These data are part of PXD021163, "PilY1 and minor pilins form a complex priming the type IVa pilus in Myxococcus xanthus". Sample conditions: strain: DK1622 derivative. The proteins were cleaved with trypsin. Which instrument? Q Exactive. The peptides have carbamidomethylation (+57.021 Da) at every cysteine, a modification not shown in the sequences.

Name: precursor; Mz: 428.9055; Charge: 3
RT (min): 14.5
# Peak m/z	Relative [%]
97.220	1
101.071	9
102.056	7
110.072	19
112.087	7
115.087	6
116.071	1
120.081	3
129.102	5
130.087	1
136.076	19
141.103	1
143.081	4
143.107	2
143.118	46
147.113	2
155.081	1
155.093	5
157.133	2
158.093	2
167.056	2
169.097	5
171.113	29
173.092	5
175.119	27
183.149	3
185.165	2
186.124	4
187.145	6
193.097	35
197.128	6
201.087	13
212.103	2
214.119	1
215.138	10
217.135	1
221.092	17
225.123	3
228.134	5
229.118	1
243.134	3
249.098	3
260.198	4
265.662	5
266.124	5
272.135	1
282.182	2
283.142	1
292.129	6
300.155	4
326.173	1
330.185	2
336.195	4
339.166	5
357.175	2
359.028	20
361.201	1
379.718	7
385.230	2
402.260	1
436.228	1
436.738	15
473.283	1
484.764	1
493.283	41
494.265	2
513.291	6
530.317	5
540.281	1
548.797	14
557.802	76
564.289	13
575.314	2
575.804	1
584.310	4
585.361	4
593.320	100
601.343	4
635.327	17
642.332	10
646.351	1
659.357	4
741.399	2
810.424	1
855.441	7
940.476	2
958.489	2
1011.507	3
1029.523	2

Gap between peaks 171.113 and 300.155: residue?
The gap is 129.042, which matches glutamate (E), residue mass 129.043.

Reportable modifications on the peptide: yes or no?
No reportable modification.

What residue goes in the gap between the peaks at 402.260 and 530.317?
The step is 128.057; glutamine (Q) has residue mass 128.059 and matches it.

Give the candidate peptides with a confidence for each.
{"VAELNVEQARR": "99%"}

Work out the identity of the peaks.
| m/z | ion |
|---|---|
| 101.071 | immonium Q |
| 102.056 | immonium E |
| 112.087 | immonium R-NH3 |
| 143.118 | a2 |
| 158.093 | y1-NH3 |
| 171.113 | b2 |
| 173.092 | int AE-CO |
| 175.119 | y1 |
| 186.124 | int NV-CO |
| 201.087 | int AE |
| 214.119 | int NV |
| 215.138 | int EL-CO |
| 225.123 | int EL-H2O |
| 228.134 | int LN |
| 229.118 | int VE |
| 243.134 | int EL |
| 265.662 | y4++ |
| 300.155 | b3 |
| 330.185 | y5++ |
| 339.166 | int ELN-H2O |
| 357.175 | int ELN |
| 379.718 | y6++ |
| 385.230 | y3-NH3 |
| 402.260 | y3 |
| 436.738 | y7++ |
| 484.764 | y8-NH3++ |
| 493.283 | y8++ |
| 513.291 | y4-NH3 |
| 530.317 | y4 |
| 548.797 | y9-H2O++ |
| 557.802 | y9++ |
| 584.310 | y10-H2O++ |
| 593.320 | y10++ |
| 642.332 | y5-NH3 |
| 659.357 | y5 |
| 741.399 | y6-NH3 |
| 855.441 | y7-NH3 |
Looks chimeric with: GYAAGFNR (2+, m/z 428.21): b2 221.092, b3 292.129, y3 436.228, y5 564.289, y6 635.327